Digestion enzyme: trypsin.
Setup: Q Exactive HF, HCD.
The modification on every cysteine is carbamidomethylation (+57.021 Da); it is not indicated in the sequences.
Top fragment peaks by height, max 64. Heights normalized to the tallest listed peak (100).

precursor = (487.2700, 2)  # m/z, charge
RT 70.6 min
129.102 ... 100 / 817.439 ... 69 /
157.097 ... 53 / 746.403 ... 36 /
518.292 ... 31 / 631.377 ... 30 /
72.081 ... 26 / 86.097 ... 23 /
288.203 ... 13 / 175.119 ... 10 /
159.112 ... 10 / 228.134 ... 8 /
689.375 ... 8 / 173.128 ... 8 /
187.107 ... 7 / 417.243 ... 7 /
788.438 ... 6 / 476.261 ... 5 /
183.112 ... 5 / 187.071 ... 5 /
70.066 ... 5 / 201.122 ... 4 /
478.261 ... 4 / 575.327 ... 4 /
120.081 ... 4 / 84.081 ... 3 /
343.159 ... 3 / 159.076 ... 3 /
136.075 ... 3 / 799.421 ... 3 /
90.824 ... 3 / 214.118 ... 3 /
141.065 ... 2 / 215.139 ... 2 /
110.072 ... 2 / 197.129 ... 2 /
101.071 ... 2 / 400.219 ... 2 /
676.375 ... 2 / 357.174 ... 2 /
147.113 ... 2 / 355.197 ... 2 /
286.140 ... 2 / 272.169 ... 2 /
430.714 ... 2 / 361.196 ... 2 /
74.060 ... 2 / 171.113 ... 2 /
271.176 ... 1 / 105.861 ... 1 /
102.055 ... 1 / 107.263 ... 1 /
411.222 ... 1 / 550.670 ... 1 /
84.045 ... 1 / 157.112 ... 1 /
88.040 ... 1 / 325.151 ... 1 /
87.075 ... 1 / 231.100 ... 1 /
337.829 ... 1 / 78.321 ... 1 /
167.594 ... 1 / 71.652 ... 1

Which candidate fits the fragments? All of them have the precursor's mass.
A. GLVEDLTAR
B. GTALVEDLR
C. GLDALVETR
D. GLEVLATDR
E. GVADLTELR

It is E, GVADLTELR.

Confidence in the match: 99%
Assigned peaks:
  72.081 immonium V
  74.060 immonium T
  84.045 immonium E-H2O
  86.097 immonium L/I
  88.040 immonium D
  102.055 immonium E
  129.102 a2
  157.097 b2
  159.076 internal AD-CO
  171.113 internal VA
  175.119 y1
  187.071 internal AD
  197.129 internal LT-H2O
  215.139 internal LT
  228.134 b3
  271.176 y2-NH3
  286.140 internal VAD
  288.203 y2
  325.151 b4-H2O
  343.159 b4
  400.219 y3-NH3
  417.243 y3
  478.261 precursor-H2O 2+
  518.292 y4
  631.377 y5
  746.403 y6
  799.421 b8
  817.439 y7